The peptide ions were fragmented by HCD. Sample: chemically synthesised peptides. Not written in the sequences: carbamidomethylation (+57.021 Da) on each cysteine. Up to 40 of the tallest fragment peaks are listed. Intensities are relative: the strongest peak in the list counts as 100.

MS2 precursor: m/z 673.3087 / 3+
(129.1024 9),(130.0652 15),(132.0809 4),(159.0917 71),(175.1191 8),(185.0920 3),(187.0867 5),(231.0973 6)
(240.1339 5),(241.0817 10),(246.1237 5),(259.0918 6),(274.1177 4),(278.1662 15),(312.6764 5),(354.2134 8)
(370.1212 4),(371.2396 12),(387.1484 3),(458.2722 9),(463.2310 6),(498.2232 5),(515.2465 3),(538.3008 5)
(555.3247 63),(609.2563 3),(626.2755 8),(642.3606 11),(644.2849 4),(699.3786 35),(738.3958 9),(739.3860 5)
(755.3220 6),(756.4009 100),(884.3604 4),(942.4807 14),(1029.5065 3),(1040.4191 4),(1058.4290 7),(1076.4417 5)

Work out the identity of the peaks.
175.1191 (y1); 371.2396 (y3); 458.2722 (y4); 555.3247 (y5); 278.1662 (y5^2+); 642.3606 (y6); 699.3786 (y7); 756.4009 (y8); 942.4807 (y9); 1029.5065 (y10); 259.0918 (b2); 644.2849 (b5); 1076.4417 (b9); 354.2134 (y3-NH3); 538.3008 (y5-NH3); 312.6764 (y6-H2O^2+); 738.3958 (y8-H2O); 463.2310 (y9-NH3^2+); 241.0817 (b2-H2O); 370.1212 (b3-H2O); 498.2232 (b4-H2O); 626.2755 (b5-H2O); 755.3220 (b6-H2O); 884.3604 (b7-H2O); 1058.4290 (b9-H2O); 231.0973 (a2); 185.0920 (int. SP); 246.1237 (int. SW-CO); 274.1177 (int. SW); 387.1484 (int. QEE); 515.2465 (int. EEKQ); 159.0917 (imm(W))

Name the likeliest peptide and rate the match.
EEEKQEESSWGGSPSPVR
Confidence: secure, 99%

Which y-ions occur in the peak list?
y1, y3, y4, y5, y6, y7, y8, y9 and y10.